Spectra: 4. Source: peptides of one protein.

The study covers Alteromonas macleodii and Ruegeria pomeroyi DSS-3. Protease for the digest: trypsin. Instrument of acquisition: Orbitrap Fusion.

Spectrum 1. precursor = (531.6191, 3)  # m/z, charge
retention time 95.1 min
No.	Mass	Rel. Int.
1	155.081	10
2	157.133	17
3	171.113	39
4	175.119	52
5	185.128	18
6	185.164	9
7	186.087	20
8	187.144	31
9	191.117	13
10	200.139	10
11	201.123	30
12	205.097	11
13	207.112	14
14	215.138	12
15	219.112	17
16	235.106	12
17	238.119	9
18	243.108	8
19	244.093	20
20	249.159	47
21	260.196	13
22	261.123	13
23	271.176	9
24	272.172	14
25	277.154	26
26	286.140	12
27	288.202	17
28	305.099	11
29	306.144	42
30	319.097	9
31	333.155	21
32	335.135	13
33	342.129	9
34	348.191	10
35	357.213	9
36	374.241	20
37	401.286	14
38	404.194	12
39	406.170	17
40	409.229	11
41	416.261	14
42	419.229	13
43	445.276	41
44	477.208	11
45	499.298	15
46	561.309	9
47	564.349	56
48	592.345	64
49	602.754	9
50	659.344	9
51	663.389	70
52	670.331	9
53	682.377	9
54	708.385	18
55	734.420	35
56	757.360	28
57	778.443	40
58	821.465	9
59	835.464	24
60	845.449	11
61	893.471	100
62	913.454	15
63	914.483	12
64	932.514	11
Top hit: AAYLANGPTAAFANIK [99%]
Explained peaks: {"y6": 663.389, "y5": 592.345, "b3": 306.144, "y4": 445.276, "y7": 734.420, "y8": 835.464, "internal FAN": 333.155, "y3": 374.241, "y2": 260.196, "b4": 419.229, "internal AFAN": 404.194, "y9": 932.514, "y8-H2O++": 409.229, "internal AYL": 348.191, "y3-NH3": 357.213, "internal ANG": 243.108}
Likely also present: GIDDVYLLR (2+), giving b2 171.113, y1 175.119, b3 286.140, y2 288.202, y3 401.286, y4 564.349, y6 778.443, y7 893.471

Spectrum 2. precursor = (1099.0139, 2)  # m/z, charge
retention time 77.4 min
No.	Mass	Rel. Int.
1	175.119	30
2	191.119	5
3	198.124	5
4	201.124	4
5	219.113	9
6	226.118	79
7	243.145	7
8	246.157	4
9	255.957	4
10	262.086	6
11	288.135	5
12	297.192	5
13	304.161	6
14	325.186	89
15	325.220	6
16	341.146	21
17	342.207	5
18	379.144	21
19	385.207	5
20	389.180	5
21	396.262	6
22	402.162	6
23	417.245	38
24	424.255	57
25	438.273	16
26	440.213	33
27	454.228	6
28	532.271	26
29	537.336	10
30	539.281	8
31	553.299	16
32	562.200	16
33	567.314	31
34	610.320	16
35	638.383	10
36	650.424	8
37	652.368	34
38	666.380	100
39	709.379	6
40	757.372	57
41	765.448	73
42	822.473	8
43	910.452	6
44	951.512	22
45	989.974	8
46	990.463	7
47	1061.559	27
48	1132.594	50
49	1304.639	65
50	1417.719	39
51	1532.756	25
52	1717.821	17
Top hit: AFC[+57.0215]TGQDLGDAGSSGKIDLER [99%]
Explained peaks: {"y13": 1304.639, "y11": 1132.594, "y14": 1417.719, "y3": 417.245, "y1": 175.119, "y10": 1061.559, "y4": 532.271, "y15": 1532.756, "b3": 379.144, "y17": 1717.821, "b2": 219.113, "internal TGQD": 402.162, "y2": 304.161, "a2": 191.119}

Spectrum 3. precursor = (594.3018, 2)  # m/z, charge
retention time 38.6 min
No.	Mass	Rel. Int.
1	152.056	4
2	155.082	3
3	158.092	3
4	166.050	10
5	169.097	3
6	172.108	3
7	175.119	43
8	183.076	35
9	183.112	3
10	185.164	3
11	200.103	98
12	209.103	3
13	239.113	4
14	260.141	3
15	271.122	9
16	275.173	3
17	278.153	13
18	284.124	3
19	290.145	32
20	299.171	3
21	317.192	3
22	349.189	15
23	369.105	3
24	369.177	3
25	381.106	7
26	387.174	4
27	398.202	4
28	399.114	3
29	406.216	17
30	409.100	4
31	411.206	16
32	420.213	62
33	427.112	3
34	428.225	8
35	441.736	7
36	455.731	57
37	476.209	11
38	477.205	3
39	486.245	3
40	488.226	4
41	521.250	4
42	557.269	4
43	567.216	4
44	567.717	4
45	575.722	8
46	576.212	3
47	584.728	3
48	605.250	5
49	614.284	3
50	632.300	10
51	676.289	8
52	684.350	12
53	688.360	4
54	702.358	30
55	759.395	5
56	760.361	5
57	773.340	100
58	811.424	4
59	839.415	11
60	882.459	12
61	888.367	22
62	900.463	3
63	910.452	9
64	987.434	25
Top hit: MRAEITHAMK [99%]
Explained peaks: {"b7++": 420.213, "b8++": 455.731, "b6": 702.358, "b7-H2O++": 411.206, "y3": 349.189, "y2": 278.153, "y8-H2O": 882.459, "b6-H2O": 684.350, "b7": 839.415, "b8": 910.452, "b2-NH3": 271.122, "a7": 811.424, "b4": 488.226, "b9++": 521.250, "y4": 486.245, "y8": 900.463, "y2-H2O": 260.141}
Likely also present: AQVDPAEADDR (2+), giving y1 175.119, b2 200.103, y2 290.145, b3 299.171, y4 476.209, y5 605.250, y6 676.289, y7 773.340, y8 888.367, y9 987.434

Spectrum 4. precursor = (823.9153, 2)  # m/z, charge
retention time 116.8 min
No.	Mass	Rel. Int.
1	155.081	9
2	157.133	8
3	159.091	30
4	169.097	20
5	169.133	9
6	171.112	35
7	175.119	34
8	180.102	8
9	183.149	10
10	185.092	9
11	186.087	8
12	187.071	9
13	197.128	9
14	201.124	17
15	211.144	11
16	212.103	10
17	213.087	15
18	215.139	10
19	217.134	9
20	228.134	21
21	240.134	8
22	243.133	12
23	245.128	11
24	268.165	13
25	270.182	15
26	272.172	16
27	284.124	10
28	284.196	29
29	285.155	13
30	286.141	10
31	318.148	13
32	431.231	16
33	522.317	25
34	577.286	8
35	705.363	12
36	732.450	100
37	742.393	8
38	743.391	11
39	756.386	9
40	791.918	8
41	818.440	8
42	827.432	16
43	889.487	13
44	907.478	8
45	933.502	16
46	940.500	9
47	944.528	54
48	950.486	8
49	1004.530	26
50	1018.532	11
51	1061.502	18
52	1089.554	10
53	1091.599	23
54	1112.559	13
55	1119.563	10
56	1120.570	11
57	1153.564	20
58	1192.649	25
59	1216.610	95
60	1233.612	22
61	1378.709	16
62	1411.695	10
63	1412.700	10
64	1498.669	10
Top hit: IGLM[+15.9949]PDAGGTWFLPR [90%]
Explained peaks: {"y11": 1216.610, "b2": 171.112, "y1": 175.119, "W immonium": 159.091, "b3": 284.196, "y9": 1004.530, "b4": 431.231, "y8": 933.502, "y2": 272.172, "internal GLM[+15.9949]": 318.148, "y10 13C": 1120.570, "internal PDA": 284.124, "y10": 1119.563, "precursor-CH4SO++": 791.918, "internal AGG": 186.087}
Likely also present: AVVWTFPDPIPLHR (2+), giving b3 270.182, y4 522.317, y6 732.450, y8 944.528, y9 1091.599, y10 1192.649

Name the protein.
Enoyl-CoA hydratase/isomerase family protein (SPO1882, Q5LS86, Ruegeria pomeroyi).

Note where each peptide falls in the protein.
MRAEITHAMK (32-41), AFCTGQDLGDAGSSGKIDLER (58-78), IGLMPDAGGTWFLPR (135-149), AAYLANGPTAAFANIK (194-209).

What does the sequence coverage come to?
62 out of 258 residues (24%).